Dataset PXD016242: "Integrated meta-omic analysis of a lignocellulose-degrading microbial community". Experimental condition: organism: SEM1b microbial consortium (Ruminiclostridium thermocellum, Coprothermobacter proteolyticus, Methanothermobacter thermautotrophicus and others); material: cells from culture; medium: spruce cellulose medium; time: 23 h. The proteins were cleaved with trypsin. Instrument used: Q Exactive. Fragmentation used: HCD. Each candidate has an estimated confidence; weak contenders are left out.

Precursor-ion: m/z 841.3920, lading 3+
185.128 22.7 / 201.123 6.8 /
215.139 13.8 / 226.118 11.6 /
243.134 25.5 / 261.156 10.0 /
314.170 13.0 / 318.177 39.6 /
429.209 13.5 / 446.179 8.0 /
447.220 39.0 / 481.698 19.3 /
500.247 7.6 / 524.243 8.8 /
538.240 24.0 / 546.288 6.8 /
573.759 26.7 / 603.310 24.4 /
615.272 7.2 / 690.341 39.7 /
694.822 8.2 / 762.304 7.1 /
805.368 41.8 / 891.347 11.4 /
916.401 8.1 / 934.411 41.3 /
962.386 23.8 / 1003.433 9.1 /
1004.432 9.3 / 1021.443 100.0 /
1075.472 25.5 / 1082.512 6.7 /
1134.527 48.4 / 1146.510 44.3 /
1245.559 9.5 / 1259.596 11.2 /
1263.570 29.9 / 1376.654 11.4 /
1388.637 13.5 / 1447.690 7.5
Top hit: ANKGEDM(ox)EALALELSEDSGVEGNK
Chance of being right: 99%
Close rivals: none
Mods: oxidation on M7
Calculated mass: 2521.1490 Da
Error: +2.1 ppm
Cleavages seen: 18 of 23
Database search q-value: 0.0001
Protein's organism: Acetivibrio thermocellus
Neutral mass: 2521.154 Da
Order taken from the database: A1-E5, N23-K24
Fragment matches:
185.128  int. AL
201.123  int. LS
215.139  int. LE-CO
243.134  int. LE
261.156  y2
314.170  int. EAL
318.177  y3
429.209  y4-H2O
446.179  b8(2+)
447.220  y4
481.698  b9(2+)
500.247  b5
538.240  b10(2+)
546.288  y5
573.759  b11(2+)
603.310  y6
615.272  b6
690.341  y7
694.822  b13(2+)
762.304  b7
805.368  y8
891.347  b8
916.401  y9-H2O
934.411  y9
962.386  b9
1003.433  y10-H2O
1004.432  y10-H2O 13C
1021.443  y10
1075.472  b10
1082.512  b11-CH4SO
1134.527  y11
1146.510  b11
1245.559  y12-H2O
1259.596  b12
1263.570  y12
1376.654  y13
1388.637  b13
1447.690  y14